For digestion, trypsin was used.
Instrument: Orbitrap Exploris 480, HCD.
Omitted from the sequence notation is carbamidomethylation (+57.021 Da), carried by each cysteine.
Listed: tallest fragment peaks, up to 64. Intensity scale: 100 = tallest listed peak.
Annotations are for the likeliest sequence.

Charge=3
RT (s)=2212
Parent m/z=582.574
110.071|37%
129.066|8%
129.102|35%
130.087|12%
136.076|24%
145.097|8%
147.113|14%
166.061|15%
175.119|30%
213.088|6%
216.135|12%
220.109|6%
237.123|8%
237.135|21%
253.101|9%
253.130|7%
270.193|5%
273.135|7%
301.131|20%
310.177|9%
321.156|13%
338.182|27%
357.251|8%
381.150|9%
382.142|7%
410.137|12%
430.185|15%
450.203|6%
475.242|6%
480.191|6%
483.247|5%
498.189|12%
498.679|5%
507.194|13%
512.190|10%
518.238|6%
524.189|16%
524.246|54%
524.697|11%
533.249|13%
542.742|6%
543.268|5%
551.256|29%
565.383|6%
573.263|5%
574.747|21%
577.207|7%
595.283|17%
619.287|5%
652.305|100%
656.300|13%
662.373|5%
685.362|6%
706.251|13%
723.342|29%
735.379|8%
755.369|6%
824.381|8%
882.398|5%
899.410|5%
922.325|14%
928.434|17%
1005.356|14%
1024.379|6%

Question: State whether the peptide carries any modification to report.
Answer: Yes, it carries oxidation on M4.

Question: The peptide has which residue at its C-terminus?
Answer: R = arginine.

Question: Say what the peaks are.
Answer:
652.305,y6
524.246,y4
110.071,H immonium
175.119,y1
723.342,y7
338.182,y2
136.076,Y immonium
301.131,b2
595.283,y5
1005.356,b8-H2O
922.325,b7
321.156,y2-NH3
706.251,b5
512.190,b8²⁺
129.066,int(AG)
273.135,a2
577.207,b4

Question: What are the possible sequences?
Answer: YHEM(+15.99)ETDTAGAGEYR (confidence 99%)

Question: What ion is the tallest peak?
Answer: m/z 652.305: y6, the last 6 residues (GAGEYR), charge 1+.